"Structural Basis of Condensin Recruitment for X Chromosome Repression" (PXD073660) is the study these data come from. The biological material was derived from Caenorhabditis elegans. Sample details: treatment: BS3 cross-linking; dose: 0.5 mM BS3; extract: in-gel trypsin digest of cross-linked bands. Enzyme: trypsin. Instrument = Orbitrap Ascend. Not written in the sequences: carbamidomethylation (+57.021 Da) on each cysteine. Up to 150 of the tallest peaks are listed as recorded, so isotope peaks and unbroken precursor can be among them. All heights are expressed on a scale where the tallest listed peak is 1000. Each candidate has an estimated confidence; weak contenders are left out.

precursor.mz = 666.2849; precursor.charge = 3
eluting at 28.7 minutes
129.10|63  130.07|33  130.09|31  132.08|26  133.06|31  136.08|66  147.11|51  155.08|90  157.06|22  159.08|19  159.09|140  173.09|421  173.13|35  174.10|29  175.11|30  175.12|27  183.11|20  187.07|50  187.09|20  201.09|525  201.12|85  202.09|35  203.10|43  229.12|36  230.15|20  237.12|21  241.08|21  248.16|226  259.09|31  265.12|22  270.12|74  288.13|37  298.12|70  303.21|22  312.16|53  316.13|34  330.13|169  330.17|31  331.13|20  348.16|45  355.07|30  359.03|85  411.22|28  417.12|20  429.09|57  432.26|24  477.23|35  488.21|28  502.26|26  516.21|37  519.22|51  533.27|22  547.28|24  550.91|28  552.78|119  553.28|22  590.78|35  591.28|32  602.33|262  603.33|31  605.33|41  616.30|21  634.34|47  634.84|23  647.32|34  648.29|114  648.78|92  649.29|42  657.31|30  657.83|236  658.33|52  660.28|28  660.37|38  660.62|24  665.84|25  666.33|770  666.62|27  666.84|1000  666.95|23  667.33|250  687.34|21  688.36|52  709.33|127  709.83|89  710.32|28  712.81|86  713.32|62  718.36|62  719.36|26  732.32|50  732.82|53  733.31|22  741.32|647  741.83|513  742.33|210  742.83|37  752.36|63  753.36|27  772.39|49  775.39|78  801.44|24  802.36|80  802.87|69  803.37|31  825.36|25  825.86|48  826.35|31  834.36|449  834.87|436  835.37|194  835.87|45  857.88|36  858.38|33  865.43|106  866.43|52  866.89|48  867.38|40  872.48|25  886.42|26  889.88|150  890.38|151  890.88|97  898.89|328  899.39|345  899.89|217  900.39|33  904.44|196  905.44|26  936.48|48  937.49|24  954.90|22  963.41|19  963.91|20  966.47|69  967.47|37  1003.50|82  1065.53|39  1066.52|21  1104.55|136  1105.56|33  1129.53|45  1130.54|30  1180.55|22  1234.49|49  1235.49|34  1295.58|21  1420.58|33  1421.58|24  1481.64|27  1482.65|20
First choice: AEEWGEDDEAIM[Oxidation]KNDTK - high, 99%
Formula: C82H125N21O35S | Error: -1.9 ppm | Cleavages seen: 14 of 16 | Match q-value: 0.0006 | Protein match: Condensin complex subunit dpy-26 (dpy-26, G5EGE9) | Residues: 505-521 | Order not fixed by the main ion series: A10-I11, N14-D15
Ions assigned: y1 = 147.11, y2 = 248.16, y4 = 477.23, y5 = 605.33, y6 = 752.36, y8 = 936.48, y9 = 1065.53, y9^2+ = 533.27, y10 = 1180.55, y10^2+ = 590.78, y11 = 1295.58, y11^2+ = 648.29, y12^2+ = 712.81, y13 = 1481.64, y13^2+ = 741.32, y14^2+ = 834.36, y15^2+ = 898.89, y16^2+ = 963.41, b2 = 201.09, b3 = 330.13, b4 = 516.21, y1-H2O = 129.10, y1-NH3 = 130.09, y2-H2O = 230.15, y6-CH4SO = 688.36, y7-CH4SO = 801.44, y8-CH4SO = 872.48, y11-CH4SO^2+ = 616.30, y13-CH4SO^2+ = 709.33, y13-H2O^2+ = 732.32, y14-CH4SO^2+ = 802.36, y14-H2O^2+ = 825.36, y14-NH3^2+ = 825.86, y15-CH4SO^2+ = 866.89, y15-H2O^2+ = 889.88, a2 = 173.09, a4 = 488.21, prec-H2O^3+ = 660.28, internal GE-CO = 159.08, internal GE = 187.07, internal EE-H2O = 241.08, internal EE = 259.09, internal EW-CO = 288.13, internal EW-H2O = 298.12, internal EW = 316.13, internal GEDD = 417.12, Imm-W = 159.09, a2 iso1 = 174.10, b2 iso1 = 202.09, b3 iso1 = 331.13, y10^2+ iso1 = 591.28, prec-H2O^3+ iso1 = 660.62, y13-CH4SO^2+ iso1 = 709.83, y13-CH4SO^2+ iso2 = 710.32, y12^2+ iso1 = 713.32, y13-H2O^2+ iso1 = 732.82, y13^2+ iso1 = 741.83, y13^2+ iso2 = 742.33, y13^2+ iso3 = 742.83, y6 iso1 = 753.36, y14-CH4SO^2+ iso1 = 802.87, y14-CH4SO^2+ iso2 = 803.37, y14-NH3^2+ iso1 = 826.35, y14^2+ iso1 = 834.87, y14^2+ iso2 = 835.37, y14^2+ iso3 = 835.87, y15-H2O^2+ iso1 = 890.38, y15-H2O^2+ iso2 = 890.88, y15^2+ iso1 = 899.39, y15^2+ iso2 = 899.89, y15^2+ iso3 = 900.39, y8 iso1 = 937.49, y16^2+ iso1 = 963.91, y9 iso1 = 1066.52, y13 iso1 = 1482.65